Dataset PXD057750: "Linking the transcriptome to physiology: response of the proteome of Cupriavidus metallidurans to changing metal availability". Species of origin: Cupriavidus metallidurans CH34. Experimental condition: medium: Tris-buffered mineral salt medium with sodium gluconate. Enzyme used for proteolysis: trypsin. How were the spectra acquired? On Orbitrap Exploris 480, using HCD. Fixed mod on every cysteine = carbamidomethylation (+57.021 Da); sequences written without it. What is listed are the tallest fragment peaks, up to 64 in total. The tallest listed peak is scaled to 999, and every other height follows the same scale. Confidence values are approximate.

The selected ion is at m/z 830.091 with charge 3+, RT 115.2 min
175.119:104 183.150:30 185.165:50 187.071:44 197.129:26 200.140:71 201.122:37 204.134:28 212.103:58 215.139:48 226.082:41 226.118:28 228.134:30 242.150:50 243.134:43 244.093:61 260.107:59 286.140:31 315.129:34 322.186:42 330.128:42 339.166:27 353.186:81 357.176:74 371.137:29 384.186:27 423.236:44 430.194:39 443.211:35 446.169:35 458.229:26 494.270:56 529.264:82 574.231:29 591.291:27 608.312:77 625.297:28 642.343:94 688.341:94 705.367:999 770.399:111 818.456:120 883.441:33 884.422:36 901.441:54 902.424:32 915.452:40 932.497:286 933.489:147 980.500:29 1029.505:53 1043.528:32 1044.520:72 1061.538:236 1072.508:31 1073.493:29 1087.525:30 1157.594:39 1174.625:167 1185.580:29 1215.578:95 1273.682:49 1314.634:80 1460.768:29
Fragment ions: 175.12 y1 +R, 322.19 y2 +F, 423.24 y3 +T, 494.27 y4 +A, 608.31 y5 +N, 705.37 y6 +P, 353.19 y6(2+), 818.46 y7 +L, 932.50 y8 +N, 1061.54 y9 +E, 1174.63 y10 +L, 1273.68 y11 +V, 980.50 y17(2+), 200.14 b2 +AK, 430.19 b4 +DD, 529.26 b5 +V, 642.34 b6 +I, 770.40 b7 +Q, 901.44 b8 +M, 1029.51 b9 +Q, 1215.58 b11 +GE, 1314.63 b12 +V, 1157.59 b21(2+), 591.29 y5-NH3, 688.34 y6-NH3, 915.45 y8-NH3, 458.23 y8-NH3(2+), 1043.53 y9-H2O, 1044.52 y9-NH3, 883.44 b8-H2O, 884.42 b8-NH3, 187.07 int. GE, 212.10 int. PN, 215.14 int. LE-CO, 226.08 int. EN-H2O, 228.13 int. NL, 242.15 int. IQ, 243.13 int. LE, 244.09 int. EN, 260.11 int. QM, 286.14 int. GEV, 315.13 int. QGE, 330.13 int. DDV, 339.17 int. LEN-H2O, 357.18 int. LEN, 384.19 int. PNAT, 443.21 int. DDVI, 446.17 int. MQGE
Call: AKDDVIQMQGEVLENLPNATFR, probability 0.99
PTMs: none | Elemental formula: C107H174N30O36S | Calculated mass: 2487.2428 Da | Share of listed intensity explained: 87% | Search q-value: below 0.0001 | Protein: Translation initiation factor IF-1 2 (infA2, Q1LI58) | Location: 2-23 | Organism: Cupriavidus metallidurans | Residues whose order the peaks leave open: A1-K2, G10-E11